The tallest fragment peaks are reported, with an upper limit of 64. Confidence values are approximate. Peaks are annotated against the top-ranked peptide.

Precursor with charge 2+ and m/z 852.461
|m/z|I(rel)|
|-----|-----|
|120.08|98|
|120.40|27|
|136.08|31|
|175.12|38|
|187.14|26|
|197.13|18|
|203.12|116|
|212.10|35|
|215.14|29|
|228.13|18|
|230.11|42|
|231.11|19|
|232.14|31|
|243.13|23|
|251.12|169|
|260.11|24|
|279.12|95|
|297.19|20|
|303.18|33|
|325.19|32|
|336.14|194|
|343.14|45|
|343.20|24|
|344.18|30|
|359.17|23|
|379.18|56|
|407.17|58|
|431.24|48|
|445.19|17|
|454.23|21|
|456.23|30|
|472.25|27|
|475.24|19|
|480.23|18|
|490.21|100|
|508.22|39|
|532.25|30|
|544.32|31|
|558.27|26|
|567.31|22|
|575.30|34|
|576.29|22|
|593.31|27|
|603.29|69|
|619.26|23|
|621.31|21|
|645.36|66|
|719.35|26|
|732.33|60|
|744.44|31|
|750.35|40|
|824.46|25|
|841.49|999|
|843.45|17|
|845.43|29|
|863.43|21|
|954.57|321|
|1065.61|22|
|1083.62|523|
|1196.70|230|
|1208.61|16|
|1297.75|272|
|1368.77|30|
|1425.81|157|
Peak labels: {"175.12": "y1 +R", "232.14": "y2 +G", "303.18": "y3 +A", "431.24": "y4 +Q", "544.32": "y5 +L", "645.36": "y6 +T", "841.49": "y8 +PV", "954.57": "y9 +L", "1083.62": "y10 +E", "1196.70": "y11 +I", "1297.75": "y12 +T", "1425.81": "y14 +GA", "279.12": "b2 +FM", "336.14": "b3 +G", "407.17": "b4 +A", "508.22": "b5 +T", "621.31": "b6 +I", "750.35": "b7 +E", "863.43": "b8 +L", "824.46": "y8-NH3", "1065.61": "y10-H2O", "490.21": "b5-H2O", "603.29": "b6-H2O", "732.33": "b7-H2O", "845.43": "b8-H2O", "251.12": "a2", "379.18": "a4", "480.23": "a5", "593.31": "a6", "843.45": "precursor-H2O++", "187.14": "int. TI-CO", "197.13": "int. PV", "212.10": "int. GAT-H2O", "215.14": "int. TI", "230.11": "int. GAT", "243.13": "int. IE", "260.11": "int. MGA", "325.19": "int. TLQ-H2O", "343.20": "int. TLQ", "344.18": "int. TIE", "120.08": "immonium F"}
ID: FMGATIELPVTLQAGR
Chance of being right: 99%
Modifications: none; Explained intensity: 86%; Backbone bonds with an ion: 13 of 15; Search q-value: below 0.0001; Organism: Paracoccus denitrificans; Neutral mass: 1702.907 Da; Order not fixed by the main ion series: F1-M2, P9-V10

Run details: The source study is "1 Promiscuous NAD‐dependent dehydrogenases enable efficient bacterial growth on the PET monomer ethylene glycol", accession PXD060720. The biological material was derived from Paracoccus denitrificans SD1. Sample details: material: cells. The digestion used trypsin. Precursors were fragmented using HCD; instrument: Orbitrap Exploris 480.